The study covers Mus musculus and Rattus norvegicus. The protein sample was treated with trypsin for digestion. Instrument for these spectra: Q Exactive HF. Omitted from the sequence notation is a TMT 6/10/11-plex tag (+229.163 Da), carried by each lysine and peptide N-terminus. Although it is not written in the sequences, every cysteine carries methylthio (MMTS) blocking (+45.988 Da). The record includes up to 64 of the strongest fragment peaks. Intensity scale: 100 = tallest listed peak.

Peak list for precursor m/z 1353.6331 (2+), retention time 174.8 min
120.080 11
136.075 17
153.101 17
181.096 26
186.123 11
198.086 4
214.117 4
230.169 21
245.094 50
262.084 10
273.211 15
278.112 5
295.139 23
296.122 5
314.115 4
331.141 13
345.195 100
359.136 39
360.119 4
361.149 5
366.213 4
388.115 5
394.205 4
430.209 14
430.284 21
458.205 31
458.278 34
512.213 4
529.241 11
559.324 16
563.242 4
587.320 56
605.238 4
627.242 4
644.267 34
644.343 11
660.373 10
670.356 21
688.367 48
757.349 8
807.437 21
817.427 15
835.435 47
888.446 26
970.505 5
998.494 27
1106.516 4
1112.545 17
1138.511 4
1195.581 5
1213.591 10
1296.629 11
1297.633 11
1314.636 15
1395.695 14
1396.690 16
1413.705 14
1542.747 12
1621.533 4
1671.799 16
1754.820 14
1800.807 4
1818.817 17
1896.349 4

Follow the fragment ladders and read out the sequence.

For the precursor at m/z 1353.6331 in charge state 2+, the neutral mass is 2705.252 Da.

b ladder (N-terminus first), start = proton (1.007):
b1 345.195: +344.188 = D with the terminal +229.16
b2 458.278: +113.083 = L/I
b3 587.320: +129.042 = E
b4 688.367: +101.047 = T
b5 835.435: +147.068 = F
b6 998.494: +163.059 = Y
b7 1112.545: +114.051 = N
b8 1213.591: +101.046 = T
b9 1314.636: +101.045 = T
b10 1413.705: +99.069 = V
b11 1542.747: +129.042 = E
b12 1671.799: +129.052 = E
b13 1818.817: +147.018 = M(+15.99)
From the last b ion to the whole peptide (MH+, less water): 869.43 = a gap, not read here

Putting the steps together: DLETFYNTTVEEM[Oxidation][gap 869.43]. This is not a full sequence. Read L as L or I.

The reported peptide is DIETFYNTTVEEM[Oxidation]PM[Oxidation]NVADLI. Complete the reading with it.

PM[Oxidation]NVADLI weighs 869.432, for the gap of 869.43.
Total: 2705.265 Da calculated, 2705.252 Da from the precursor.

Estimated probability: 99%
Labelled peaks:
| m/z | ion |
|---|---|
| 888.446 | y8 |
| 345.195 | b1 |
| 458.278 | b2 |
| 587.320 | b3 |
| 688.367 | b4 |
| 835.435 | b5 |
| 998.494 | b6 |
| 1112.545 | b7 |
| 1213.591 | b8 |
| 1314.636 | b9 |
| 1413.705 | b10 |
| 1542.747 | b11 |
| 1671.799 | b12 |
| 1818.817 | b13 |
| 670.356 | b4-H2O |
| 817.427 | b5-H2O |
| 1195.581 | b8-H2O |
| 1296.629 | b9-H2O |
| 1395.695 | b10-H2O |
| 1396.690 | b10-NH3 |
| 1754.820 | b13-CH4SO |
| 1800.807 | b13-H2O |
| 430.284 | a2 |
| 559.324 | a3 |
| 660.373 | a4 |
| 807.437 | a5 |
| 970.505 | a6 |
| 186.123 | int NV-CO |
| 214.117 | int NV |
| 245.094 | int M[Oxidation]P |
| 262.084 | int M[Oxidation]N |
| 278.112 | int YN |
| 359.136 | int PM[Oxidation]N |
| 361.149 | int M[Oxidation]NV |
| 458.205 | int PM[Oxidation]NV |
| 529.241 | int PM[Oxidation]NVA |
| 644.267 | int PM[Oxidation]NVAD |
| 120.080 | imm(F) |
| 136.075 | imm(Y) |
| 230.169 | cleaved tag |
| 1297.633 | b9-H2O isotope |